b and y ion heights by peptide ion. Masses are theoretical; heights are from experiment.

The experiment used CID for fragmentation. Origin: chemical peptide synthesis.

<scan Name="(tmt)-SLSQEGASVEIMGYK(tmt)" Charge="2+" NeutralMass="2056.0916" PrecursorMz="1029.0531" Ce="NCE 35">
<mzs>317.2022 376.2757 430.2863 517.3184 539.3391 578.3177 596.3605 613.8362 642.3470 645.3769 727.4010 770.8976 774.4195 814.4136 831.4410 840.4851 870.9556 902.4781 969.5276 989.5101 1068.5961 1088.5785 1155.6281 1217.6211 1226.6653 1283.6866 1330.7052 1412.7292 1461.7456 1518.7671 1540.7878 1627.8199 1681.8304</mzs>
<intensities>15 100 25 20 20 10 85 5 35 30 90 35 90 10 40 90 15 55 100 60 25 35 55 75 20 100 60 30 45 20 15 40 25</intensities>
<label>"b1+" "y1+" "b2+" "b3+" "y2+" "y8++" "y3+" "y9++" "y10++" "b4+" "y4+" "y12++" "b5+" "y13++" "b6+" "y5+" "y14++" "b7+" "y6+" "b8+" "y7+" "b9+" "y8+" "b10+" "y9+" "y10+" "b11+" "y11+" "b12+" "b13+" "y12+" "y13+" "b14+"</label>
</scan>

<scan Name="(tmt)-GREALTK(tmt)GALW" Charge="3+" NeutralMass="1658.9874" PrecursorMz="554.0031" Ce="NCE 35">
<mzs>205.0972 222.1500 286.6713 287.1917 318.1812 322.1899 378.7319 389.2183 429.2558 443.2928 452.7763 572.3354 607.8847 609.3582 636.3954 643.3725 671.9140 687.4088 728.4560 756.4565 803.4977 857.5042 904.5453 1017.6295 1088.6665</mzs>
<intensities>20 10 17 5 22 10 12 5 5 10 5 5 15 5 27 2 100 5 76 7 10 2 15 5 5</intensities>
<label>"y1+" "b2++" "b3++" "b1+" "y2+" "b4++" "b5++" "y3+" "b6++" "b2+" "y6++" "b3+" "b7++" "y9++" "b8++" "b4+" "b9++" "y10++" "b10++" "b5+" "y5+" "b6+" "y6+" "y7+" "y8+"</label>
</scan>

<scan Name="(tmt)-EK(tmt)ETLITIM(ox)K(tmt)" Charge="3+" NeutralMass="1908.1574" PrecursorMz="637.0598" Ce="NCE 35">
<mzs>376.2757 693.9341 737.4429 845.5133 850.5269</mzs>
<intensities>50 75 100 50 25</intensities>
<label>"y1+" "b8++" "y4+" "b3+" "y5+"</label>
</scan>

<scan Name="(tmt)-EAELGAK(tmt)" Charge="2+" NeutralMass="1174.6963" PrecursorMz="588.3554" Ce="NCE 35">
<mzs>359.2128 376.2757 409.2527 430.2499 447.3128 504.3343 559.2925 617.4184 672.3766 729.3980 746.4610 800.4351 817.4981</mzs>
<intensities>45 55 3 33 18 61 100 65 30 26 26 23 71</intensities>
<label>"b1+" "y1+" "y6++" "b2+" "y2+" "y3+" "b3+" "y4+" "b4+" "b5+" "y5+" "b6+" "y6+"</label>
</scan>

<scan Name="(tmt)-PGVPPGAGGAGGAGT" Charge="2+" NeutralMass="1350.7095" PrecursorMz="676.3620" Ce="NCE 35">
<mzs>248.1241 362.1670 384.2444 433.2041 483.3128 490.2256 547.2471 580.3656 618.2842 772.3584 805.4769 862.4984 869.4112 919.5199 990.5570 1047.5785 1104.6000 1175.6371</mzs>
<intensities>1 1 2 2 100 1 4 3 3 2 5 2 92 2 5 2 2 2</intensities>
<label>"y3+" "y5+" "b2+" "y6+" "b3+" "y7+" "y8+" "b4+" "y9+" "y11+" "b7+" "b8+" "y12+" "b9+" "b10+" "b11+" "b12+" "b13+"</label>
</scan>

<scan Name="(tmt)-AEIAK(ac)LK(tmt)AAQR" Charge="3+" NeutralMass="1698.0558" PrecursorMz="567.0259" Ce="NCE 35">
<mzs>175.1190 301.2073 303.1775 374.2146 392.7419 401.7585 430.2499 445.2518 449.2840 458.3005 543.3340 578.8718 614.3711 627.9129 635.4139 663.4315 698.9500 699.9351 762.9793 784.4766 802.5096 897.5607 915.5937 1085.6992 1156.7363</mzs>
<intensities>13 12 4 7 12 7 39 18 4 12 33 12 38 63 39 49 82 37 100 27 12 11 9 3 4</intensities>
<label>"y1+" "b1+" "y2+" "y3+" "b5++" "y5++" "b2+" "y4+" "b6++" "y6++" "b3+" "y8++" "b4+" "b7++" "y9++" "b8++" "b9++" "y10++" "b10++" "b5+" "y5+" "b6+" "y6+" "y7+" "y8+"</label>
</scan>

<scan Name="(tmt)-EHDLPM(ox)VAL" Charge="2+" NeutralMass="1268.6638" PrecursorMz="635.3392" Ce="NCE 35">
<mzs>411.2214 484.7391 496.2717 534.2733 546.2956 569.7919 611.2986 659.3796 724.3827 968.4709</mzs>
<intensities>3 42 2 73 26 100 9 4 48 2</intensities>
<label>"b5++" "b6++" "b2+" "b7++" "y5+" "b8++" "b3+" "y6+" "b4+" "b6+"</label>
</scan>

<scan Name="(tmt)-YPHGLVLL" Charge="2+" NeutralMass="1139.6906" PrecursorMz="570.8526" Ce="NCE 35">
<mzs>245.1860 342.6870 344.2544 393.2336 399.2290 448.7632 457.3384 505.3052 514.3599 627.3452 684.3667 797.4507 896.5192</mzs>
<intensities>2 11 1 1 35 100 2 48 3 5 1 5 4</intensities>
<label>"y2+" "b4++" "y3+" "b1+" "b5++" "b6++" "y4+" "b7++" "y5+" "b3+" "b4+" "b5+" "b6+"</label>
</scan>

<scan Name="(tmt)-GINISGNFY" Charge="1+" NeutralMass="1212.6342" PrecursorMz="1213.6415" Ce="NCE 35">
<mzs>400.2757 514.3187 627.4027 714.4348 771.4562 814.3730 885.4991 1032.5675</mzs>
<intensities>11 46 46 33 19 2 96 100</intensities>
<label>"b2+" "b3+" "b4+" "b5+" "b6+" "y7+" "b7+" "b8+"</label>
</scan>

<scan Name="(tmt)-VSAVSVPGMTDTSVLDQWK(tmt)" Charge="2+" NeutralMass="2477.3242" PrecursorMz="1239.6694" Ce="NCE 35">
<mzs>376.2757 416.2707 487.3078 562.3550 586.3762 673.4082 690.4136 772.4766 805.4406 853.9347 918.5247 926.5508 996.5191 1017.5930 1057.5913 1104.6251 1158.6390 1205.6727 1273.6660 1320.6997 1374.7136 1421.7474 1461.7456 1552.7878 1560.8141 1609.8093 1673.8982 1706.8621 1788.9250 1805.9305 1892.9625 1992.0309</mzs>
<intensities>2 5 10 3 18 28 16 27 3 2 6 2 1 3 3 3 2 17 8 2 1 6 1 2 2 4 2 100 11 3 7 1</intensities>
<label>"y1+" "b2+" "b3+" "y2+" "b4+" "b5+" "y3+" "b6+" "y4+" "y13++" "y5+" "b8+" "y16++" "y6+" "b9+" "y7+" "b10+" "y8+" "b11+" "y9+" "b12+" "y10+" "b13+" "y11+" "b14+" "y12+" "b15+" "y13+" "b16+" "y14+" "y15+" "y16+"</label>
</scan>

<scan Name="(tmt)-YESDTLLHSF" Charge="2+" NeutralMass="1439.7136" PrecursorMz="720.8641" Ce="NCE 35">
<mzs>253.1183 390.1772 393.2336 503.2613 522.2761 594.8085 609.3082 616.3453 638.3246 724.3351 825.3828 919.4520 938.4669 1051.5509 1188.6099</mzs>
<intensities>1 18 2 4 4 70 2 2 58 5 8 2 31 100 1</intensities>
<label>"y2+" "y3+" "b1+" "y4+" "b2+" "b8++" "b3+" "y5+" "b9++" "b4+" "b5+" "y8+" "b6+" "b7+" "b8+"</label>
</scan>